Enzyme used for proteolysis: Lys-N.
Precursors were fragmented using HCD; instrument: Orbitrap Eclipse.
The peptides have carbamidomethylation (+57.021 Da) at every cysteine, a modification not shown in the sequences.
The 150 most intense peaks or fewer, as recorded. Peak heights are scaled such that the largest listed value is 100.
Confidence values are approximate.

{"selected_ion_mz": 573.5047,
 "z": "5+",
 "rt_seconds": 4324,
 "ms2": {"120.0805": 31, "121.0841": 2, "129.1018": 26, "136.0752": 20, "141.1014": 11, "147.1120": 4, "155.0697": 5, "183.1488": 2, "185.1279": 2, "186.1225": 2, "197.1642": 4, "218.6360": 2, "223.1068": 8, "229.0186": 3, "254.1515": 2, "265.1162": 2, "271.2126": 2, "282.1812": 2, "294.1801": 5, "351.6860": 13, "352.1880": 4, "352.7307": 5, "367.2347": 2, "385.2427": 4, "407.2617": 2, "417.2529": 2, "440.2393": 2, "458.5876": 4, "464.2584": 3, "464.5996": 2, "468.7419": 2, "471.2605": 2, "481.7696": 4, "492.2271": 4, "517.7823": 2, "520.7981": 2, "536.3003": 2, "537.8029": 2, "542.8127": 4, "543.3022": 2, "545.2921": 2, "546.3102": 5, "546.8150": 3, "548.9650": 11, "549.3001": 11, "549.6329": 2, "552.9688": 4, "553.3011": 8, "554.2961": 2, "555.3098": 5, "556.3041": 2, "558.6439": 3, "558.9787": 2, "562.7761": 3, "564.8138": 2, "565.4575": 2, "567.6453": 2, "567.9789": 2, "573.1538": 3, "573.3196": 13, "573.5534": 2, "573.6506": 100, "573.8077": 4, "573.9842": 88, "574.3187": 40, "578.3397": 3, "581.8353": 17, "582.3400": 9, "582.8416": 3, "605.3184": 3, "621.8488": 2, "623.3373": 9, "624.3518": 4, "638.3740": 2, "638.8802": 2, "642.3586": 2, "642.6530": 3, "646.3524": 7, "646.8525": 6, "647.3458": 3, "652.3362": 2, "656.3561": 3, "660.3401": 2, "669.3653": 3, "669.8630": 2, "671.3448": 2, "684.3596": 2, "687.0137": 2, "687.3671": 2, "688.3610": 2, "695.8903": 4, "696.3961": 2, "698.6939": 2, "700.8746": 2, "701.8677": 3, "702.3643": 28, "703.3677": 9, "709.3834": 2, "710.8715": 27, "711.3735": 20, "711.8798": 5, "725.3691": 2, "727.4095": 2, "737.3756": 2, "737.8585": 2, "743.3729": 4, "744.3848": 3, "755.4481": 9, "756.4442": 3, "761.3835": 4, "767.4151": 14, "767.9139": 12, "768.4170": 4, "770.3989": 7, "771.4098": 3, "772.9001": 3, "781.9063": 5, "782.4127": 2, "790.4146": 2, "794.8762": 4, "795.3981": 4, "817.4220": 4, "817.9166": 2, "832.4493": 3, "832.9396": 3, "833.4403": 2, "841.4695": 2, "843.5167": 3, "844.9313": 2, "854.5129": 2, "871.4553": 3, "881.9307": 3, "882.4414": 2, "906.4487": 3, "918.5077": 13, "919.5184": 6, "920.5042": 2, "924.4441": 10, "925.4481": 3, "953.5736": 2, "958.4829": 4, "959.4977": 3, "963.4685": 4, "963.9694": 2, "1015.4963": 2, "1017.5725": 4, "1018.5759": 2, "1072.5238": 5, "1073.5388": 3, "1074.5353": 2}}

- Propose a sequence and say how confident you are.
  KLGHASDRIIALDGDTKNSTFSEIFK
Assignment confidence: firm, 99%
Other candidates: none

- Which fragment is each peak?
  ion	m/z
Imm-F	120.0805
Imm-F M+1	121.0841
y1-H2O	129.1018
b3-H2O++	141.1014
y1	147.1120
b4++	218.6360
b5++	254.1515
a3	271.2126
b3-NH3	282.1812
y2	294.1801
y3	407.2617
b13+++	464.2584
y4	536.3003
b10-NH3++	537.8029
b10++	546.3102
b10++ M+1	546.8150
b11++	581.8353
b11++ M+1	582.3400
b11++ M+2	582.8416
y5-H2O	605.3184
y5	623.3373
b12++	638.3740
b12++ M+1	638.8802
b13-NH3++	687.3671
b13++	695.8903
b13++ M+1	696.3961
b20+++	698.6939
y13++	737.3756
y6	770.3989
b15-H2O++	772.9001
b15++	781.9063
b15++ M+1	782.4127
y14++	794.8762
b16++	832.4493
y7	871.4553
b25+++	906.4487
y8	958.4829
y9	1072.5238
Further peaks fit a co-eluting peptide: KPLM[Oxidation]GVIYVPLTDKE (3+), giving y4 492.2271, b6 642.3586, y6 702.3643, b7 755.4481, b8 918.5077, b9 1017.5725